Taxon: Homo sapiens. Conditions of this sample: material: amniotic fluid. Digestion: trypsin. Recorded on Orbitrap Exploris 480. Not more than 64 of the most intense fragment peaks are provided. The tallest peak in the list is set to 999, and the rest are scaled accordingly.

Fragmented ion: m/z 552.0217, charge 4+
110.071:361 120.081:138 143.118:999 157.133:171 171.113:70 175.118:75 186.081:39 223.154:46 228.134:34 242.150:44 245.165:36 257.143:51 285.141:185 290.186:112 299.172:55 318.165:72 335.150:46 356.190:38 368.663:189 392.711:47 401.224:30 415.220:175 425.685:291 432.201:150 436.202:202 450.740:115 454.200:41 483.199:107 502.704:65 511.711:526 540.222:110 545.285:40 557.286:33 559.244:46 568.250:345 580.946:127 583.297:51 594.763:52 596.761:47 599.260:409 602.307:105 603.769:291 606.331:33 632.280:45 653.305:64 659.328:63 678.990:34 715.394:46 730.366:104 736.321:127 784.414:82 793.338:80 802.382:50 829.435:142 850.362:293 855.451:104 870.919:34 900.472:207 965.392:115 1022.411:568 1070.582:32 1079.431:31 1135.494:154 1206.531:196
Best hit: (cam)-IFFHLNAVALGDGGHYTC(cam)R
How sure: 0.80
Could also be: IFFH(cam)LNAVALGDGGHYTC(cam)R - 0.05
The peaks do not settle the modification site.
From protein: Alpha-1B-glycoprotein (A1BG, P04217)
Residues: 262-280
Measured neutral mass: 2204.058 Da
Fragment ions under the best match:
ion	m/z
y1	175.118
y2	335.150
y3	436.202
y4	599.260
y5	736.321
y5²⁺	368.663
y6	793.338
y7	850.362
y7²⁺	425.685
y8	965.392
y8²⁺	483.199
y9	1022.411
y9²⁺	511.711
y10	1135.494
y10²⁺	568.250
y11	1206.531
y11²⁺	603.769
y12²⁺	653.305
y15²⁺	802.382
y16²⁺	870.919
y16³⁺	580.946
y18³⁺	678.990
b1	171.113
b4	602.307
b5	715.394
b6	829.435
b6²⁺	415.220
b7	900.472
b7²⁺	450.740
b9	1070.582
y9-H2O²⁺	502.704
y10-H2O²⁺	559.244
y11-H2O²⁺	594.763
a1	143.118
a2	290.186
int LN	228.134
int AVA	242.150
int LNA	299.172
int NAVA	356.190
int FFH	432.201
int FFHL	545.285
Imm-H	110.071
Imm-F	120.081